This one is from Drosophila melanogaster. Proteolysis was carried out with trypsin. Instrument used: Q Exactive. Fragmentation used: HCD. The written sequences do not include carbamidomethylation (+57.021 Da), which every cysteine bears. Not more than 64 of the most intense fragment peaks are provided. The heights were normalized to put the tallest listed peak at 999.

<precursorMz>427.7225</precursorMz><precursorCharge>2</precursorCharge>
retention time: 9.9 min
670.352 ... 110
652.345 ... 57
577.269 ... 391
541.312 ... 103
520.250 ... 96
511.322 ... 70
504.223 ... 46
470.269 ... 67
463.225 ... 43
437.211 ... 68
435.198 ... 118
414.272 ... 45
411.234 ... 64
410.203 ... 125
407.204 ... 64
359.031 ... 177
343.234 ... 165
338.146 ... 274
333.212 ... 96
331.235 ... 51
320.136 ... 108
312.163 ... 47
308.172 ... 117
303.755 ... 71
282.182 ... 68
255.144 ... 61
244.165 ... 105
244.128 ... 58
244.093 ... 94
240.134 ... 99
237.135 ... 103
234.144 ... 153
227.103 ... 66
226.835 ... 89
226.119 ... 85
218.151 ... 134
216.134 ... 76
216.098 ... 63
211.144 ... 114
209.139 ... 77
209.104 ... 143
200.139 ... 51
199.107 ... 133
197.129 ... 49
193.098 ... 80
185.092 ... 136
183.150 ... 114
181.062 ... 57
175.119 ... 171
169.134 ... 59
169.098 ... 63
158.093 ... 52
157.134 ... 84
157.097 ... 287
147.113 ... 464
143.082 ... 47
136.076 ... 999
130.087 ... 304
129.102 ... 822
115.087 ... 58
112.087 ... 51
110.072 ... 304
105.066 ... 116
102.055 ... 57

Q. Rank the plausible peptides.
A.
* SPEAHVSK (very strong, 99%)

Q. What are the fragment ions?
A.
immonium E: 102.055
immonium H: 110.072
y1-H2O: 129.102
y1-NH3: 130.087
y1: 147.113
a2: 157.097
b2: 185.092
y2-H2O: 216.134
y2: 234.144
internal AHV: 308.172
internal EAH-H2O: 320.136
y3: 333.212
internal EAH: 338.146
internal PEAH: 435.198
internal EAHV: 437.211
y4: 470.269
b5-H2O: 504.223
y5: 541.312
y6-H2O: 652.345
y6: 670.352

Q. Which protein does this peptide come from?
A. Translation initiation factor eIF2B subunit epsilon (EG:86E4.1, O46090), residues 311 to 318; number of other genes with the same peptide: 1.

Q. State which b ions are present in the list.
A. b2.

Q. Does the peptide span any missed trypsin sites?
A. There are none.